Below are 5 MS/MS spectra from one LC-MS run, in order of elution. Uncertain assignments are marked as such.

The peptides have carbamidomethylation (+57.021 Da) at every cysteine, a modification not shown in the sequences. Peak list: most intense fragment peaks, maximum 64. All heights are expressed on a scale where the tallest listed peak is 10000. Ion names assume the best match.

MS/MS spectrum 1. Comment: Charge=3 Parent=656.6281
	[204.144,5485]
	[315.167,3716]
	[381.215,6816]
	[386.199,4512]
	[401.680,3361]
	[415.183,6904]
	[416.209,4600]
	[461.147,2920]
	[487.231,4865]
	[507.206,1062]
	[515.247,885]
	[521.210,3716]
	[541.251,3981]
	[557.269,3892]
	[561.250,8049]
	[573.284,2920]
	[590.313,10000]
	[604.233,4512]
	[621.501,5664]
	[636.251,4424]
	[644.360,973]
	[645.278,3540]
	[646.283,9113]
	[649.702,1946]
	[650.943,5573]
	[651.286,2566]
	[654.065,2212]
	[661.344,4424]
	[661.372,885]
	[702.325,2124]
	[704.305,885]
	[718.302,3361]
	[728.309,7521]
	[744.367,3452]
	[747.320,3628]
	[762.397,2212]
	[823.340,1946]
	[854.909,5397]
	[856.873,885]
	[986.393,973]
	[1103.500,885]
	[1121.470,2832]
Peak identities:
- 315.167: y3-H2O
- 415.183: b7-H2O++
- 416.209: b3
- 461.147: internal TDDE
- 561.250: y10++
- 573.284: y5-NH3
- 590.313: y5
- 645.278: b5
- 650.943: precursor-NH3+++
- 661.344: y6
- 728.309: b6-H2O
- 762.397: y7
Proposed peptide: RMQNN(deam)TTDDETAEKEGK - 0.55; else RMQN(deam)NTTDDETAEKEGK - 0.20
Neutral mass: 1966.862 Da

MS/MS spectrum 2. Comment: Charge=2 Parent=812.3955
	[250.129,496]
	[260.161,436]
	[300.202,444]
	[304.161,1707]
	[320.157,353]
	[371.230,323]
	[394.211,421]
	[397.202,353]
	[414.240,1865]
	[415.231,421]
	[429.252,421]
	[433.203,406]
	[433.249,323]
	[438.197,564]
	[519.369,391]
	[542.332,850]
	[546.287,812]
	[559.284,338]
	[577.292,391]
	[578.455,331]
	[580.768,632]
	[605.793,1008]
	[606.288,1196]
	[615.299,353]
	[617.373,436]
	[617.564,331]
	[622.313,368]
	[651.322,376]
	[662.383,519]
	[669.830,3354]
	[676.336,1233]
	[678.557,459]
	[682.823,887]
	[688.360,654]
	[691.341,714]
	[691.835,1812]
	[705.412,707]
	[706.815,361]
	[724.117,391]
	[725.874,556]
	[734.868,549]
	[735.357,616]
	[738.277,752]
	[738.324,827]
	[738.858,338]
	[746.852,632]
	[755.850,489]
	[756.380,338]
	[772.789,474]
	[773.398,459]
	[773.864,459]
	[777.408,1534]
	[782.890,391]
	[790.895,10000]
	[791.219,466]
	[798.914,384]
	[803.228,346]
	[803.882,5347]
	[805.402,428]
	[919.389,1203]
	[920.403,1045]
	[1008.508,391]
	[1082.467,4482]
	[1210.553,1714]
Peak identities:
- 304.161: y2
- 397.202: b3-NH3
- 414.240: b3
- 433.203: y3
- 542.332: b4
- 546.287: y4
- 605.793: y9++
- 669.830: y10++
- 688.360: b5-NH3
- 803.882: precursor-NH3++
- 919.389: y7
- 1082.467: y8
- 1210.553: y9
Proposed peptide: (carb)-IEKKYDEELEER - 0.45; else IEK(carb)KYDEELEER - 0.35
Same sequence; the site is what is uncertain.
Neutral mass: 1622.776 Da

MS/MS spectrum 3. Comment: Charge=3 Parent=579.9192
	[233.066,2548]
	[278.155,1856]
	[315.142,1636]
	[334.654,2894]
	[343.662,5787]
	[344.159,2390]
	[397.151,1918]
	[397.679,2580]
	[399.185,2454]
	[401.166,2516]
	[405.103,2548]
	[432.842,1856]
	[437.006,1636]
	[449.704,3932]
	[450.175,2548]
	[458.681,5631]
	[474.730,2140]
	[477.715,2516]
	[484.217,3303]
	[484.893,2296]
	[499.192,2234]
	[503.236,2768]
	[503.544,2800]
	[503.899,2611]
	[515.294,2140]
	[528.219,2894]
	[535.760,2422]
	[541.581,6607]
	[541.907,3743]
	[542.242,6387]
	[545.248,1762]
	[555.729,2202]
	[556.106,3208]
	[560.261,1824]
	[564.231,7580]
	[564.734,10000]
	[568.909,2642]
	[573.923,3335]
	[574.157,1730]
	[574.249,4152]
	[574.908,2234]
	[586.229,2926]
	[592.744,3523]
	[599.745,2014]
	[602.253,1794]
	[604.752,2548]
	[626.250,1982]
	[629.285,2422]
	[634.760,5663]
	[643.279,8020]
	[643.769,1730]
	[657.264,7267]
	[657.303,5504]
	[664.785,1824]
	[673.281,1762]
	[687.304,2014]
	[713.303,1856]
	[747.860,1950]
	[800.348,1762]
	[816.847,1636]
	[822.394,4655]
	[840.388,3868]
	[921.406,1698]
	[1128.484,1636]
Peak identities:
- 278.155: y2
- 401.166: b7++
- 450.175: b8-NH3++
- 458.681: b8++
- 503.236: y12+++
- 545.248: internal PNWF
- 564.231: b10++
- 564.734: b10++ isotope
- 573.923: precursor-H2O+++
- 574.249: precursor-NH3+++
- 657.264: b11++
- 657.303: y10++
- 822.394: y6
Proposed peptide: N(deam)DGHYRGDPNWFMK - 0.25
Neutral mass: 1736.736 Da

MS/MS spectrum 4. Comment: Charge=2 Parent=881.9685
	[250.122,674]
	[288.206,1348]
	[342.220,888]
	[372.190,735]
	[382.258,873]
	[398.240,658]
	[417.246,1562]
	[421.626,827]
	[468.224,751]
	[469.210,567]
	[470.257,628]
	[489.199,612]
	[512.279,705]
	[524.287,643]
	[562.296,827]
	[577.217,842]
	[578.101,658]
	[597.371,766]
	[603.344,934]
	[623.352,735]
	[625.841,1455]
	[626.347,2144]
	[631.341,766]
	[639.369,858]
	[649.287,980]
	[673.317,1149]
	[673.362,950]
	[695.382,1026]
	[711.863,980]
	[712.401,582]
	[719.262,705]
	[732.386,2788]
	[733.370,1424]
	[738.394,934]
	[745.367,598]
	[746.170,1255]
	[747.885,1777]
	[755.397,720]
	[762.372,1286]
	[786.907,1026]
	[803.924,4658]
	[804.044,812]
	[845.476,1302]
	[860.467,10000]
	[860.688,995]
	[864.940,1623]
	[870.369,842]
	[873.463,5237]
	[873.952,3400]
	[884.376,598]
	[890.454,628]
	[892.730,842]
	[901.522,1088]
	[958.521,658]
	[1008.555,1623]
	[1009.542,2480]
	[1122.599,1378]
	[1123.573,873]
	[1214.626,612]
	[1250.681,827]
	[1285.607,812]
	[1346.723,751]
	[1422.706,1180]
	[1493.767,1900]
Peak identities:
- 288.206: y2
- 372.190: internal AGDK
- 398.240: b4
- 417.246: y3
- 623.352: b6-H2O
- 625.841: y10++
- 626.347: y10++ isotope
- 631.341: y5
- 711.863: y12++
- 732.386: y6
- 755.397: b7
- 803.924: y14++
- 845.476: y7
- 873.463: precursor-NH3++
- 1008.555: y8
- 1122.599: y9
- 1214.626: b11-NH3
- 1250.681: y10
- 1422.706: y12
- 1493.767: y13
Proposed peptide: (carb)-ILAGDKNYITVDELR - 0.90
Bond coverage: 12 of 14
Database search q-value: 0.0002
Neutral mass: 1761.922 Da

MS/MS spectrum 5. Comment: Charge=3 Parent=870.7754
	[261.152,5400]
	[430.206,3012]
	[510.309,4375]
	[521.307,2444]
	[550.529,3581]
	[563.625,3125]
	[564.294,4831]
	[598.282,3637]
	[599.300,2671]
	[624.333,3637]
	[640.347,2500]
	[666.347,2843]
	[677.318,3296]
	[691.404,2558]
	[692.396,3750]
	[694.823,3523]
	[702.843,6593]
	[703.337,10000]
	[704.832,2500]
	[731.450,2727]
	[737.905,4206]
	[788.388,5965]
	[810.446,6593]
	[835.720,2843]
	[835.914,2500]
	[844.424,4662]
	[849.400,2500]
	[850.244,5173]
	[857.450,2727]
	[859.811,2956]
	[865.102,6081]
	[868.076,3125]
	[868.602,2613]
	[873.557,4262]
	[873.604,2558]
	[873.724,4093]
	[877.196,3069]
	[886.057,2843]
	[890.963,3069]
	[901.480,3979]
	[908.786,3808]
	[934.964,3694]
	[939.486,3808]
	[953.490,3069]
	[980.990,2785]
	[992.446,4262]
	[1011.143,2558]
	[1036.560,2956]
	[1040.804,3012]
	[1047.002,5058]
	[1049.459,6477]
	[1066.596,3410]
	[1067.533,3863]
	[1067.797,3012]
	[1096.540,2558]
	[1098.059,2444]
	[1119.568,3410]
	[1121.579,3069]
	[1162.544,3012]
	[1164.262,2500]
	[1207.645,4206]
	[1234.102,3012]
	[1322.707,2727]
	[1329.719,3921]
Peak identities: no ion series assigned
Proposed peptide: no confident match
Neutral mass: 2609.304 Da

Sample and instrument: The sample derives from Ovis aries. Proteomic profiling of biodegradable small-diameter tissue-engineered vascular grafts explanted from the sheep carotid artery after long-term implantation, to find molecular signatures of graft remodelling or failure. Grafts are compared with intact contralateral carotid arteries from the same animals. Tissue homogenised in T-PER with protease inhibitors, acetone precipitation, urea, DTT/iodoacetamide, trypsin digestion, stage-tip desalting; label-free shotgun UHPLC-MS/MS on timsTOF Pro. The protein sample was treated with trypsin for digestion. Data acquired on timsTOF Pro.